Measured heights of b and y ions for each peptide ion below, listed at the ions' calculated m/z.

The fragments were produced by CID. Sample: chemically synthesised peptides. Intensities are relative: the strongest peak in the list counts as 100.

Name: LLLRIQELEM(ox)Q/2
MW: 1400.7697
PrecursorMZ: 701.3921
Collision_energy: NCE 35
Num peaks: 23
227.175 6 b2
294.112 66 y2
340.259 2 b3
369.255 2 b6(2+)
423.154 39 y3
490.319 4 b8(2+)
496.361 26 b4
536.238 58 y4
554.840 31 b9(2+)
588.308 18 y9(2+)
609.445 28 b5
628.358 66 b10(2+)
644.850 13 y10(2+)
665.281 60 y5
737.503 88 b6
793.340 17 y6
866.546 69 b7
906.424 18 y7
979.630 100 b8
1062.525 8 y8
1108.672 92 b9
1175.609 8 y9
1255.708 46 b10

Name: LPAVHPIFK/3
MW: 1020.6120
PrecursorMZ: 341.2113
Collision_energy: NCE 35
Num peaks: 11
211.144 3 b2
252.663 11 y4(2+)
259.658 2 b5(2+)
321.192 1 y5(2+)
370.726 1 y6(2+)
406.245 17 y7(2+)
407.265 9 y3
454.771 100 y8(2+)
504.318 3 y4
518.309 3 b5
641.377 1 y5

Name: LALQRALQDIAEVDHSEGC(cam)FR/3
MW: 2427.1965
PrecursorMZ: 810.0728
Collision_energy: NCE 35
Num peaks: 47
322.187 2 y2
327.208 4 b6(2+)
383.750 4 b7(2+)
426.271 2 b4
446.690 27 y7(2+)
447.780 9 b8(2+)
482.218 5 y3
504.204 9 y8(2+)
505.293 20 b9(2+)
539.240 29 y4
553.738 7 y9(2+)
561.835 11 b10(2+)
582.372 11 b5
597.354 11 b11(2+)
618.259 16 y10(2+)
653.409 18 b6
661.875 11 b12(2+)
668.282 36 y5
710.320 36 y12(2+)
711.409 11 b13(2+)
755.314 69 y6
766.493 27 b7
767.833 20 y13(2+)
768.923 13 b14(2+)
837.452 20 b15(2+)
888.404 11 y15(2+)
892.373 100 y7
894.552 22 b8
923.923 9 y16(2+)
945.489 22 b17(2+)
974.000 5 b18(2+)
1001.974 27 y17(2+)
1007.400 42 y8
1009.579 60 b9
1054.016 5 b19(2+)
1066.003 5 y18(2+)
1106.468 24 y9
1122.663 25 b10
1127.550 11 b20(2+)
1158.063 2 y20(2+)
1193.700 13 b11
1235.511 15 y10
1306.548 11 y11
1322.743 18 b12
1419.632 2 y12
1421.811 7 b13
1536.838 20 b14

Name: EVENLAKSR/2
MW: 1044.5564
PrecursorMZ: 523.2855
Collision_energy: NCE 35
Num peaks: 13
175.119 30 y1
262.151 50 y2
344.709 50 y6(2+)
390.246 60 y3
409.230 60 y7(2+)
458.764 70 y8(2+)
461.283 100 y4
472.204 10 b4
574.367 30 y5
585.288 10 b5
688.410 60 y6
817.453 50 y7
871.452 20 b8

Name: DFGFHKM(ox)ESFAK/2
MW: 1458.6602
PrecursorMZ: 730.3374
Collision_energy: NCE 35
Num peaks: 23
218.150 2 y2
263.103 3 b2
320.124 6 b3
365.218 3 y3
440.195 1 b7(2+)
452.250 13 y4
467.193 4 b4
497.245 12 y8(2+)
570.779 6 y9(2+)
581.293 8 y5
599.290 24 y10(2+)
604.251 12 b5
621.766 2 b10(2+)
657.285 12 b11(2+)
672.824 100 y11(2+)
856.423 13 y7
879.382 4 b7
993.482 20 y8
1008.424 9 b8
1095.456 2 b9
1197.572 2 y10
1242.525 5 b10
1313.562 6 b11

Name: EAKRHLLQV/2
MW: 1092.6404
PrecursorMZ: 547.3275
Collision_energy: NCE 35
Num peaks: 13
246.145 15 y2
359.229 7 y3
424.759 11 b7(2+)
447.288 15 y7(2+)
472.313 15 y4
482.806 26 y8(2+)
485.283 4 b4
488.788 100 b8(2+)
609.372 7 y5
735.426 15 b6
765.473 7 y6
848.510 44 b7
976.569 4 b8

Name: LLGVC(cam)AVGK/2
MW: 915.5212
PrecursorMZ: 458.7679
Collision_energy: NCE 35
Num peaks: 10
204.134 3 y2
227.175 23 b2
284.197 3 b3
383.265 5 b4
402.226 4 y8(2+)
534.270 12 y5
633.339 3 y6
690.360 100 y7
713.401 4 b7
803.444 4 y8